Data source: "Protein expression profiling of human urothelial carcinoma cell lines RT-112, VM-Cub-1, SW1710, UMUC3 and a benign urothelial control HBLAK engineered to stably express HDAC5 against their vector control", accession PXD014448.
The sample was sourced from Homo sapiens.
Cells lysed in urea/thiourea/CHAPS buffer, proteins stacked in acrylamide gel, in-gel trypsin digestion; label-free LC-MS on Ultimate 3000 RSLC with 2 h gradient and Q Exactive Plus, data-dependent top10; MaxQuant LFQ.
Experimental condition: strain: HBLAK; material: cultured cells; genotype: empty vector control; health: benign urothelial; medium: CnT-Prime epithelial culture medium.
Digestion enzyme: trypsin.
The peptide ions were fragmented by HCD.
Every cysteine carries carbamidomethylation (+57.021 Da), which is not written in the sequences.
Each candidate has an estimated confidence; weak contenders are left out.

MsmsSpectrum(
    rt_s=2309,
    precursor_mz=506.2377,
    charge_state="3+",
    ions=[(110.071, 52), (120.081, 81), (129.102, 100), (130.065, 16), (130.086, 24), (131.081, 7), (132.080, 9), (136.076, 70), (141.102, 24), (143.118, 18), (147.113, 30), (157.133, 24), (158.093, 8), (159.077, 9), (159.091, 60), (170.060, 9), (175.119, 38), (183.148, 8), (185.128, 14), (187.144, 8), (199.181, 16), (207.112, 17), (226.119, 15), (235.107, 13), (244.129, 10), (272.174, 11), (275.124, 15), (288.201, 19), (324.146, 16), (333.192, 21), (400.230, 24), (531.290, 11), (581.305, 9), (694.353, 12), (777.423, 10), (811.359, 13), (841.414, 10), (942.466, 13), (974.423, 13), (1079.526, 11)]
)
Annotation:
y1	147.113
y2	333.192
y4	581.305
y6	811.359
y7	974.423
b2	185.128
y1-18	129.102
y1-17	130.086
a2	157.133
internal-DK	244.129
F immonium	120.081
Y immonium	136.076
W immonium	159.091
Best candidate: IADDKYN[Deamidated]DTFWK
Confidence: strong, 95%
Mods: deamidation on N7; Precursor mass error: +2.0 ppm; Bond coverage: 6 of 11; Protein match: Endoplasmin (HSP90B1, P14625); Taxon: Homo sapiens; Measured neutral mass: 1515.691 Da; Order not shown by the fragments: I1-A2, D3-K5, N7-D8, T9-F10